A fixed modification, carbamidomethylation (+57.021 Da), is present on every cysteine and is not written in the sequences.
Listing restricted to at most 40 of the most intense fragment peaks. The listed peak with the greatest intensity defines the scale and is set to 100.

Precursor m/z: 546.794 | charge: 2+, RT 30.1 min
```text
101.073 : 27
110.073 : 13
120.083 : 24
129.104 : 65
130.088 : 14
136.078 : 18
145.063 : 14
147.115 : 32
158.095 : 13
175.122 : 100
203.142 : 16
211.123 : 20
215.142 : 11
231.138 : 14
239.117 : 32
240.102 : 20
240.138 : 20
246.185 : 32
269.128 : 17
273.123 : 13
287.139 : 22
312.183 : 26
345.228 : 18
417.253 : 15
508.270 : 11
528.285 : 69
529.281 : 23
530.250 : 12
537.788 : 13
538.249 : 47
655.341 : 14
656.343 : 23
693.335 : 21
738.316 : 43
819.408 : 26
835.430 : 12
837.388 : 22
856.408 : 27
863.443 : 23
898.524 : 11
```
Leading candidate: EKVDM(+15.99)IDVK
Match confidence: good, 90%
Competing matches: -
Chemical formula: C46H81N11O17S
Precursor neutral mass: 1091.573 Da
Assigned peaks: 130.088 y1-NH3 | 147.115 y1 | 240.138 b2-H2O | 246.185 y2 | 537.788 precursor-H2O^2 | 835.430 y7

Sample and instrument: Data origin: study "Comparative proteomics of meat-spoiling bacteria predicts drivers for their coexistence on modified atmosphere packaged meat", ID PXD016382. Recorded for this sample: material: bacterial cells; medium: meat simulation medium; time: exponential growth phase. The protein sample was treated with trypsin for digestion. Instrument: Q Exactive HF-X, HCD.